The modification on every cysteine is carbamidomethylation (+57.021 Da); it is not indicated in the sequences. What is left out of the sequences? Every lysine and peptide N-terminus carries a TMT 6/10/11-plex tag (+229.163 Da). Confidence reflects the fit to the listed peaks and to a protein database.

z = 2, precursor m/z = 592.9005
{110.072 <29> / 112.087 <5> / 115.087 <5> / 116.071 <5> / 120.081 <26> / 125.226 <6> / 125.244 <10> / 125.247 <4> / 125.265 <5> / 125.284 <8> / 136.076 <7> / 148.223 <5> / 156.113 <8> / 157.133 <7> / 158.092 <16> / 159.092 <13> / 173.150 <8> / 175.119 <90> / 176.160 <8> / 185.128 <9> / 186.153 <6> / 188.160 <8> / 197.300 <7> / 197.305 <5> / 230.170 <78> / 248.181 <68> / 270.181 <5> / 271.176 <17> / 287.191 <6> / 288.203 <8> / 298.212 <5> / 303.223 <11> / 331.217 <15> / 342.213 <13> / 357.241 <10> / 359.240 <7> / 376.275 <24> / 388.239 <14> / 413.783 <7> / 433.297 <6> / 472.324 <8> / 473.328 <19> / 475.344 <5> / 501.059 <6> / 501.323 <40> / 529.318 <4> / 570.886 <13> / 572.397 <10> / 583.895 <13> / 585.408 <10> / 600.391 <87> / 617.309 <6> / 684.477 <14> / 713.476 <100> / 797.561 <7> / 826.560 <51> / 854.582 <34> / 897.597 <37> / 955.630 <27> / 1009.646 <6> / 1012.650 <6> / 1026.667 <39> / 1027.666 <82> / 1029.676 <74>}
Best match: TGLVLLALR [99%]
Modifications: only the fixed ones
Theoretical neutral mass: 1183.7855 Da
Error: +0.8 ppm
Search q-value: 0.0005
Source protein: Desmoplakin a (dsp, A0A8C4ZFX7)
Location: 2079-2087
Measured neutral mass: 1183.786 Da
Stretches of unproven order: none
Peak identities: 175.119 (y1 +R) | 288.203 (y2 +L) | 359.240 (y3 +A) | 472.324 (y4 +L) | 585.408 (y5 +L) | 684.477 (y6 +V) | 797.561 (y7 +L) | 854.582 (y8 +G) | 331.217 (b1 +T) | 388.239 (b2 +G) | 501.323 (b3 +L) | 600.391 (b4 +V) | 713.476 (b5 +L) | 826.560 (b6 +L) | 897.597 (b7 +A) | 158.092 (y1-NH3) | 271.176 (y2-NH3) | 342.213 (y3-NH3) | 303.223 (a1) | 473.328 (a3) | 572.397 (a4) | 583.895 (precursor-H2O^2) | 157.133 (int. LA-CO) | 185.128 (int. LA) | 270.181 (int. GLV) | 298.212 (int. LLA) | 112.087 (immonium R-NH3) | 230.170 (cleaved tag)

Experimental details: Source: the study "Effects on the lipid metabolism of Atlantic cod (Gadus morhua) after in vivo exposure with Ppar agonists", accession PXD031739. The sample derives from Gadus morhua. Liver lysed in urea, trypsin digested, TMT 10-plex labelled, high-pH reversed-phase fractionated into 8 fractions, 2-hour nano-LC gradient, Q Exactive HF. Sample conditions: material: liver. The protein sample was treated with trypsin for digestion. Note that fragmentation was by HCD.